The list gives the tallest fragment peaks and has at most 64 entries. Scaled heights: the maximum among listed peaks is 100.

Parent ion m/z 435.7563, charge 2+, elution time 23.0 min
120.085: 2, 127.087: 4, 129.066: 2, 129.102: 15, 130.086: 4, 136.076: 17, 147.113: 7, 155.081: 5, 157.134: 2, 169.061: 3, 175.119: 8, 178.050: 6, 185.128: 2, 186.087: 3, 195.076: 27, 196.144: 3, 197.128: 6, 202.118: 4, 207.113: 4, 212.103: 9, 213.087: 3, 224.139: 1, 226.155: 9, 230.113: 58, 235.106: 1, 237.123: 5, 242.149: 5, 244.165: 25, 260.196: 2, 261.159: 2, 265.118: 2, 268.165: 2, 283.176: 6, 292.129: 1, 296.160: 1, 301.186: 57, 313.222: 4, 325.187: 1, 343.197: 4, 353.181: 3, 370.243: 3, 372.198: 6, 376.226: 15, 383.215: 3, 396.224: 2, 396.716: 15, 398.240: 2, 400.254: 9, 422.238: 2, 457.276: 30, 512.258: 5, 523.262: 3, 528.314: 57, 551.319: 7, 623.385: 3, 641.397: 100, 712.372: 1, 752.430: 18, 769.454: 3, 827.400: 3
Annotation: y1 +K = 147.113; y2 +P = 244.165; y3 +G = 301.186; y4 +V = 400.254; y5 +G = 457.276; y6 +A = 528.314; y7 +L = 641.397; y8 +Q = 769.454; b2 +TQ = 230.113; b3 +L = 343.197; y1-H2O = 129.102; y1-NH3 = 130.086; y2-H2O = 226.155; y3-H2O = 283.176; y8-NH3 = 752.430; b2-H2O = 212.103; b2-NH3 = 213.087; b3-H2O = 325.187; b4-H2O = 396.224; a2 = 202.118; internal GP-CO = 127.087; internal AG = 129.066; internal GP = 155.081; internal LA-CO = 157.134; internal LA = 185.128; internal QL = 242.149
First choice: TQLAGVGPK, 99%
Formula: C38H67N11O12; Calculated monoisotopic mass: 869.4971 Da; Mass error: +1.1 ppm; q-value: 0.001; Organism: Saccharomyces cerevisiae; Measured neutral mass: 869.498 Da; Termini: one end was not made by the enzyme

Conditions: In terms of species, the sample is from Saccharomyces cerevisiae. The sample: strain: BY4742 derivative; material: purified oligosaccharyltransferase complex; genotype: OST3 complex only (ost6 deletion, OST3 overexpression, OST4-1D4 tag); extract: tryptic peptides, EndoH deglycosylated. Digestion enzyme: trypsin. MS instrument: Q Exactive | fragmentation: HCD.